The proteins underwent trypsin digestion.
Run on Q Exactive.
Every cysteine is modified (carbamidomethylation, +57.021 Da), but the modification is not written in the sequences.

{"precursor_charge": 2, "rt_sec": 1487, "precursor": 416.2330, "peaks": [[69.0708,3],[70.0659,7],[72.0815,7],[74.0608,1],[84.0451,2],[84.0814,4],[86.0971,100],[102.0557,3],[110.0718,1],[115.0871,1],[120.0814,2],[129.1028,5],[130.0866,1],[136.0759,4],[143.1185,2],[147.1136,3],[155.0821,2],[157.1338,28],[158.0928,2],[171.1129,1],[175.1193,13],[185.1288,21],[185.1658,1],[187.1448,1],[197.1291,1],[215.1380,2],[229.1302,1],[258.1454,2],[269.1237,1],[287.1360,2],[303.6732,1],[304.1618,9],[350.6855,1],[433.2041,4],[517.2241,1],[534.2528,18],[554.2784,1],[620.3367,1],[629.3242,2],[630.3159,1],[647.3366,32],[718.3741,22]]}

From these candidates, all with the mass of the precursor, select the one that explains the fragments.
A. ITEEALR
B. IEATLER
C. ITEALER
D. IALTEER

(D)

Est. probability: 99%
Ion assignments: T immonium 74.0608, E-H2O immonium 84.0451, L/I immonium 86.0971, E immonium 102.0557, a(2) 157.1338, y(1)-NH3 158.0928, y(1) 175.1193, b(2) 185.1288, int. LT-CO 187.1448, int. LT-H2O 197.1291, int. LT 215.1380, y(2)-NH3 287.1360, y(2) 304.1618, y(6)-H2O^2+ 350.6855, y(3) 433.2041, y(4)-NH3 517.2241, y(4) 534.2528, y(5)-H2O 629.3242, y(5)-NH3 630.3159, y(5) 647.3366, y(6) 718.3741